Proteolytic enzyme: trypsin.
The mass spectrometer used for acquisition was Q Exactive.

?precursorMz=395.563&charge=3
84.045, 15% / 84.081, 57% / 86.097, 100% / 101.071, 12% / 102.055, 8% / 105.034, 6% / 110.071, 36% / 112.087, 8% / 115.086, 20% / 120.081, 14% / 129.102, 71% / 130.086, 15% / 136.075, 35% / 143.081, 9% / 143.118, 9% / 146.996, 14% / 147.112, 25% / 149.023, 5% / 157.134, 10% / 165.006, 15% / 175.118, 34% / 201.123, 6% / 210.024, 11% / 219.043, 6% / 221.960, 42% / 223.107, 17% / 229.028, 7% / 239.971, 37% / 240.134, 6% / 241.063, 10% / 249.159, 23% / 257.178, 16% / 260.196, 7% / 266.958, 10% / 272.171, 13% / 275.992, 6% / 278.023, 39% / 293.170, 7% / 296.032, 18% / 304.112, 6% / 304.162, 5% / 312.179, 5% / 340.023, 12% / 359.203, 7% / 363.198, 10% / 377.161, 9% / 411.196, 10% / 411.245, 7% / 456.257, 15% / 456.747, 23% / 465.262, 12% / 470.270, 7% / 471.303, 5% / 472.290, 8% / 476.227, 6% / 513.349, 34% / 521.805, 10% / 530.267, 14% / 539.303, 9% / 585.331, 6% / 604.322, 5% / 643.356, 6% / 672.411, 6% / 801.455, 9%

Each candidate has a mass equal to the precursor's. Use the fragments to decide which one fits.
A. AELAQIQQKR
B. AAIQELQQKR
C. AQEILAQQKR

The answer is B. Match counts for b and y ions: 2 for A, 6 for B and 1 for C.

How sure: 0.99
Assigned peaks: imm E-H2O at 84.045; imm K-NH3 at 84.081; imm L/I at 86.097; imm Q at 101.071; imm E at 102.055; imm R-NH3 at 112.087; a_2 at 115.086; b_2 at 143.081; y_1 at 175.118; y_7-H2O++ at 456.257; y_7-NH3++ at 456.747; y_7++ at 465.262; y_8++ at 521.805; y_5 at 672.411; y_6 at 801.455